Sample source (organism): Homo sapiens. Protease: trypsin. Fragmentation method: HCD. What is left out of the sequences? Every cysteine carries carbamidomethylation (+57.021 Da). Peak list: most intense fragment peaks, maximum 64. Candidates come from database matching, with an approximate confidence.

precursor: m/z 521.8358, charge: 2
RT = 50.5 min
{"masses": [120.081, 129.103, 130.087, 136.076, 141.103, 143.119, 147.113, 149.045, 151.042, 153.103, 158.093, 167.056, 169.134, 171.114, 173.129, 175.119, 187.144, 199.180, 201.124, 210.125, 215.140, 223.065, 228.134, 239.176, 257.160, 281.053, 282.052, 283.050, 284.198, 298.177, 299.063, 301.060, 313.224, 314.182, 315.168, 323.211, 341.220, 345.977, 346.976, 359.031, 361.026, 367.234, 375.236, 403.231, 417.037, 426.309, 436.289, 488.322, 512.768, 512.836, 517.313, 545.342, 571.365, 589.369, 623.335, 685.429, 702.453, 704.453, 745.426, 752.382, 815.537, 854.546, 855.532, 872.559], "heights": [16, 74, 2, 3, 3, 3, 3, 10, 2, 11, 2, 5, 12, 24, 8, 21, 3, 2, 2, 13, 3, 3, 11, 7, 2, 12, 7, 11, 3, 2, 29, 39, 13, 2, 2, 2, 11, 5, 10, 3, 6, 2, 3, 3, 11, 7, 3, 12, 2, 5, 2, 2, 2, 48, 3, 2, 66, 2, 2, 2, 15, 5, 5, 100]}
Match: (+42.01)-KGLLTLTVR
Confidence: 99%
Mods: acetylation on the N-terminus; Precursor mass error: +2.3 ppm; Matched intensity: 54%; Backbone bonds with an ion: 7 of 8; Protein's organism: Homo sapiens; Precursor neutral mass: 1041.657 Da; Order not fixed by the main ion series: T7-V8
Annotated peaks:
143.12: a1
158.09: y1-NH3
171.11: b1
173.13: internal TV-CO
175.12: y1
187.14: internal LT-CO
201.12: internal TV
210.13: b2-H2O
215.14: internal LT
228.13: b2
257.16: y2-NH3
284.20: internal GLL
313.22: a3
323.21: b3-H2O
341.22: b3
375.24: y3
436.29: b4-H2O
488.32: y4
512.84: prec-H2O^2+
589.37: y5
685.43: y6-NH3
702.45: y6
815.54: y7
854.55: y8-H2O
855.53: y8-NH3
872.56: y8